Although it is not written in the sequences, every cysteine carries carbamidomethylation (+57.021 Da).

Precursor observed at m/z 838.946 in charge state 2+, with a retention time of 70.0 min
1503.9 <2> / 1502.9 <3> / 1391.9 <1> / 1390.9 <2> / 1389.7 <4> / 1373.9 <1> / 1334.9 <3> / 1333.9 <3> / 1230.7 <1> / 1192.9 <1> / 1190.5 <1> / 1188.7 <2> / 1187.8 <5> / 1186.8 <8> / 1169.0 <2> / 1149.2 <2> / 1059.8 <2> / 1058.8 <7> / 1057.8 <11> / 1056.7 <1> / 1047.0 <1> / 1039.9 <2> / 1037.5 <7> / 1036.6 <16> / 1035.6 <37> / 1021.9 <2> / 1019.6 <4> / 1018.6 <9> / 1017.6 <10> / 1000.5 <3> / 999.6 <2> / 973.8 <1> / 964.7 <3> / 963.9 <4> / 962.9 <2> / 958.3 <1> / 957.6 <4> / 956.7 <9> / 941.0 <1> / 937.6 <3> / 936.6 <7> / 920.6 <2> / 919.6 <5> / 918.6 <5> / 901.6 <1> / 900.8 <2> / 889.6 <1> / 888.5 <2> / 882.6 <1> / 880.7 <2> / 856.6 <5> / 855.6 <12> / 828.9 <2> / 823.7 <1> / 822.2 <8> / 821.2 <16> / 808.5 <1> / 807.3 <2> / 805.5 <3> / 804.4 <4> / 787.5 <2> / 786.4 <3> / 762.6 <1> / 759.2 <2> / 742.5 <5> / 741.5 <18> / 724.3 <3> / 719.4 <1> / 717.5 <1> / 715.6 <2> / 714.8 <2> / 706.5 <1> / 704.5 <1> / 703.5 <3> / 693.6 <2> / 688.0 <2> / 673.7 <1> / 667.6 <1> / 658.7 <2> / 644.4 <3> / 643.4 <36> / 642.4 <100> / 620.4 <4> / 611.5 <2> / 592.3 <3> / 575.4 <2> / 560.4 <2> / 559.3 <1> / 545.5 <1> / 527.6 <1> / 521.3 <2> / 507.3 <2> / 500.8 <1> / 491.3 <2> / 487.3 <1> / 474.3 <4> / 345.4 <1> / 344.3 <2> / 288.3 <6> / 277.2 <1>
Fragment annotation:
288.3 → y2
474.3 → y3
592.3 → a5
620.4 → b5
642.4 → y5
643.4 → y5 isotope
703.5 → b6-H2O
704.5 → b6-H2O isotope
741.5 → y6
742.5 → y6 isotope
804.4 → b7-H2O
855.6 → y7
856.6 → y7 isotope
918.6 → b8-H2O
919.6 → b8-NH3
920.6 → b8-NH3 isotope
936.6 → b8
937.6 → b8 isotope
956.7 → y8
957.6 → y8 isotope
1017.6 → b9-H2O
1035.6 → b9
1036.6 → b9 isotope
1057.8 → y9
1058.8 → y9 isotope
1333.9 → y11
1334.9 → y11 isotope
1389.7 → b12
1502.9 → b13
1503.9 → b13 isotope
Best hit: VMLFETTNVPAWLR
Probability correct: 0.99
Calculated mass: 1675.8756 Da
Intensity explained: 67%
Protein's organism: Trypanosoma brucei
Residues whose order the peaks leave open: V1-L3, F4-E5, P10-A11

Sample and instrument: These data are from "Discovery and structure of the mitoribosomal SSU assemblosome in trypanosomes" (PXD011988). This sample is of Trypanosoma brucei brucei TREU927 origin. Experimental condition: strain: TREU927; material: affinity-purified mitoribosomal small subunit assembly intermediate. Enzyme: trypsin. The data come from LTQ Orbitrap Elite. Expect fragment mass errors of up to 0.5 m/z.